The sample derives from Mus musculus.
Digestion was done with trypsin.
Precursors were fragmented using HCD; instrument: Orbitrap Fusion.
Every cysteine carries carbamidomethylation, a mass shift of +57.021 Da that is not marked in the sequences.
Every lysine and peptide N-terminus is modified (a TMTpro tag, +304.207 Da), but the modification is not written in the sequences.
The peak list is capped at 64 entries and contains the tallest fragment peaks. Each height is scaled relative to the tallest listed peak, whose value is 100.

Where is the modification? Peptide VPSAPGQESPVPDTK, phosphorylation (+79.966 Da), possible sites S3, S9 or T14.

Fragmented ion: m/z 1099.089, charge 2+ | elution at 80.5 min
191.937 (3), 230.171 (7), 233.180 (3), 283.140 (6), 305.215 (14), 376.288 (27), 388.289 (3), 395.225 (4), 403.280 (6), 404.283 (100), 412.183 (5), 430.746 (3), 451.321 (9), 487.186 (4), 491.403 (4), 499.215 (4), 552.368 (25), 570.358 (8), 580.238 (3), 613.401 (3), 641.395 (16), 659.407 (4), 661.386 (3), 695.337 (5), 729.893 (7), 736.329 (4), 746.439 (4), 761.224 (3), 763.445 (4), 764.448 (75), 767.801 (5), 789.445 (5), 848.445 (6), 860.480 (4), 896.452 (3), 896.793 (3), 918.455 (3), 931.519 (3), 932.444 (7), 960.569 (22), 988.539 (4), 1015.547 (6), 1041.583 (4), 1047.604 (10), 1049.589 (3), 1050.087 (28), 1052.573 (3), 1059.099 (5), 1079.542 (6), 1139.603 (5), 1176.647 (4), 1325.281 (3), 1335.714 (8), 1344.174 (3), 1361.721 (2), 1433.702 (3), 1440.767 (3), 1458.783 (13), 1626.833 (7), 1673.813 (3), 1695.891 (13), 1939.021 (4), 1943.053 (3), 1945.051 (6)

site: S3 | peptide: VPS(ph)APGQESPVPDTK. Judged by y11^2+ at 729.893, y7 at 1047.604 and y11 at 1458.783, the fit is to S3 and not to S9. Agreement with y2 at 552.368, y4 at 764.448 and y6 at 960.569 is found for S3 but not for T14.

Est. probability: 90%
Identified fragments: 451.321 is y1 +K | 552.368 is y2 +T | 764.448 is y4 +PD | 960.569 is y6 +PV | 1047.604 is y7 +S | 1176.647 is y8 +E | 1361.721 is y10 +GQ | 1458.783 is y11 +P | 729.893 is y11^2+ | 404.283 is b1 +V | 1433.702 is b11 | 746.439 is y4-H2O | 1440.767 is y11-H2O | 1695.891 is y14-H3PO4 | 848.445 is y14-H3PO4^2+ | 570.358 is b3-H3PO4 | 641.395 is b4-H3PO4 | 1052.573 is b8-H3PO4 | 1139.603 is b9-H3PO4 | 1335.714 is b11-H3PO4 | 376.288 is a1 | 1050.087 is prec-H3PO4^2+ | 283.140 is internal PGQ | 412.183 is internal PGQE | 499.215 is internal PGQES | 305.215 is whole tag